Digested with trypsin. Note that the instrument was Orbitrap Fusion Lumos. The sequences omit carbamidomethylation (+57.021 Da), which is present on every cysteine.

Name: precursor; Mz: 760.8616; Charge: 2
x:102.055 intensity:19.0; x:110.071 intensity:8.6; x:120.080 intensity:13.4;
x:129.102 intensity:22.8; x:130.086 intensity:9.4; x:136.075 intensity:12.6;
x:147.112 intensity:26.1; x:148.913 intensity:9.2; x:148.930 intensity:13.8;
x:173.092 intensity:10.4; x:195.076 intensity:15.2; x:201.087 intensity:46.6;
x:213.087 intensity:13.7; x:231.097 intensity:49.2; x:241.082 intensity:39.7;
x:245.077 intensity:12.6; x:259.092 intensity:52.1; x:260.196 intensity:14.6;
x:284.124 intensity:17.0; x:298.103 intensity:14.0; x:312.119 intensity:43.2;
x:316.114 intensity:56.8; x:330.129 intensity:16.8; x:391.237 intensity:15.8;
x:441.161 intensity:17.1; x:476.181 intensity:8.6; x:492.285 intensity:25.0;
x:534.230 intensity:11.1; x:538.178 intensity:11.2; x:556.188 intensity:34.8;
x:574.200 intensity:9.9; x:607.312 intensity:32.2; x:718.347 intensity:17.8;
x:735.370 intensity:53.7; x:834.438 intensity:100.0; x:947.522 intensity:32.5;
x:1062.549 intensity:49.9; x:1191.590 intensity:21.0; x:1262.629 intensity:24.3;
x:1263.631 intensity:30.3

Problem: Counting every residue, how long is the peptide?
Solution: The peptide is 13 residues long.

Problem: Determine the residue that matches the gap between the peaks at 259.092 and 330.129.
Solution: With a residue mass of 71.037, alanine (A) matches the gap of 71.037.

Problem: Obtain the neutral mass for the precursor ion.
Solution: Evaluating 2 × (m/z − 1.00728) gives 1519.709 Da.

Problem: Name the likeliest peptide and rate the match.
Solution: EEAEDIVQDTMIK
Match confidence: 99%

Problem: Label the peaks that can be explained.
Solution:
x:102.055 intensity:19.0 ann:a1; x:110.071 intensity:8.6 ann:?; x:120.080 intensity:13.4 ann:?;
x:129.102 intensity:22.8 ann:y1-H2O; x:130.086 intensity:9.4 ann:y1-NH3; x:136.075 intensity:12.6 ann:?;
x:147.112 intensity:26.1 ann:y1; x:148.913 intensity:9.2 ann:?; x:148.930 intensity:13.8 ann:?;
x:173.092 intensity:10.4 ann:internal-EA-CO; x:195.076 intensity:15.2 ann:?; x:201.087 intensity:46.6 ann:internal-EA;
x:213.087 intensity:13.7 ann:?; x:231.097 intensity:49.2 ann:a2; x:241.082 intensity:39.7 ann:b2-H2O;
x:245.077 intensity:12.6 ann:internal-ED; x:259.092 intensity:52.1 ann:b2; x:260.196 intensity:14.6 ann:y2;
x:284.124 intensity:17.0 ann:?; x:298.103 intensity:14.0 ann:internal-AED-H2O; x:312.119 intensity:43.2 ann:b3-H2O;
x:316.114 intensity:56.8 ann:internal-AED; x:330.129 intensity:16.8 ann:b3; x:391.237 intensity:15.8 ann:y3;
x:441.161 intensity:17.1 ann:b4-H2O; x:476.181 intensity:8.6 ann:internal-QDTM; x:492.285 intensity:25.0 ann:y4;
x:534.230 intensity:11.1 ann:?; x:538.178 intensity:11.2 ann:?; x:556.188 intensity:34.8 ann:b5-H2O;
x:574.200 intensity:9.9 ann:b5; x:607.312 intensity:32.2 ann:y5; x:718.347 intensity:17.8 ann:y6-NH3;
x:735.370 intensity:53.7 ann:y6; x:834.438 intensity:100.0 ann:y7; x:947.522 intensity:32.5 ann:y8;
x:1062.549 intensity:49.9 ann:y9; x:1191.590 intensity:21.0 ann:y10; x:1262.629 intensity:24.3 ann:y11;
x:1263.631 intensity:30.3 ann:y11 isotope